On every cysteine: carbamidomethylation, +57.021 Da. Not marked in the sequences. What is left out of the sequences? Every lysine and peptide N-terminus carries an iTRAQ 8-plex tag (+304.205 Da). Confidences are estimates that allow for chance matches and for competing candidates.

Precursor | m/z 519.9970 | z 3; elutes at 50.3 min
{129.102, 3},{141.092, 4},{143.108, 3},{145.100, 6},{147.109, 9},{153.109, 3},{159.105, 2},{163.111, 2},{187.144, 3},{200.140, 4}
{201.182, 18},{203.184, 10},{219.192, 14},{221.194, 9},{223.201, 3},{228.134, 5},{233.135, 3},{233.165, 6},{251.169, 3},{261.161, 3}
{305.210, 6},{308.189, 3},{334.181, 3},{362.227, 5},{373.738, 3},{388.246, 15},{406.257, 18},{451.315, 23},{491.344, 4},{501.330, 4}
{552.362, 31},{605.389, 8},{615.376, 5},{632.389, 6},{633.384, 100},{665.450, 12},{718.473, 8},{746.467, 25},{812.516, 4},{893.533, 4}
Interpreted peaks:
- 200.14: LN-CO internal
- 228.13: LN internal
- 233.17: IF-CO internal
- 261.16: IF internal
- 305.21: whole tag
- 406.26: b1
- 451.32: y1
- 491.34: a2
- 501.33: b2-H2O
- 552.36: y2
- 605.39: a3
- 615.38: b3-H2O
- 633.38: b3
- 665.45: y3
- 718.47: a4
- 746.47: b4
- 812.52: y4
- 893.53: b5
Call: TLNIFLTK
Confidence in the match: 95%
Other candidates: none
Modifications: only the fixed ones; Monoisotopic mass: 1556.9751 Da; Precursor error: -3.8 ppm; Intensity explained: 68%; Backbone bonds with an ion: 6 of 7; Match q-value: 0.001; Measured neutral mass: 1556.969 Da; Order taken from the database: L2-N3

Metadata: The origin of the sample is Capra hircus. Conditions of this sample: strain: Anhui white goat; material: ovary; itraq mix: prepubertal and pubertal ovaries. Protein cleavage by trypsin. The measurements were made on Q Exactive HF.